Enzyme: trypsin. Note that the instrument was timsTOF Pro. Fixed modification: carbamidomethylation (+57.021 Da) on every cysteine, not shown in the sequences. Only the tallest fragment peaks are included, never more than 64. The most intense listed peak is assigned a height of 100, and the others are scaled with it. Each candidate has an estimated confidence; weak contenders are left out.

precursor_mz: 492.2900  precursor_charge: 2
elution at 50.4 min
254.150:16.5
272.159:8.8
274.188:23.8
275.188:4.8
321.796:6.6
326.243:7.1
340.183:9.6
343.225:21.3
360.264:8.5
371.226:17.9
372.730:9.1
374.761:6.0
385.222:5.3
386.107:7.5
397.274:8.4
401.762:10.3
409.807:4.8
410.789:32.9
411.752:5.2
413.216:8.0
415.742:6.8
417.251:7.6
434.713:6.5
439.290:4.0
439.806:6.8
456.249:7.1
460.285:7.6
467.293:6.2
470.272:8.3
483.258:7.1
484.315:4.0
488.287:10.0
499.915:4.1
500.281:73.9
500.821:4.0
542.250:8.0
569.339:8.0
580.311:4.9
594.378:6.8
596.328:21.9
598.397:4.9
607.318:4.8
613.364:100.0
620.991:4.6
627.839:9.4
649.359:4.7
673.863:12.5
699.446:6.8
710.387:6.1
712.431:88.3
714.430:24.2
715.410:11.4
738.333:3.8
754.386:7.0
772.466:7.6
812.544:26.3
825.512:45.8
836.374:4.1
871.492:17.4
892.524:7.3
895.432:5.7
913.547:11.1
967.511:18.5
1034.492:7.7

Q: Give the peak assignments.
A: 274.188 -> y2; 500.281 -> y4; 613.364 -> y5; 712.431 -> y6; 825.512 -> y7; 272.159 -> b3; 371.226 -> b4; 484.315 -> b5; 385.222 -> y3-H2O; 483.258 -> y4-NH3; 254.150 -> b3-H2O; 326.243 -> internal LVL; 340.183 -> internal LPE

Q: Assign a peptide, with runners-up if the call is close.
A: ASLVLPEVR
Assignment confidence: 99%

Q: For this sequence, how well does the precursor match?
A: The calculated m/z comes out at 492.2978, for an error of -15.9 ppm.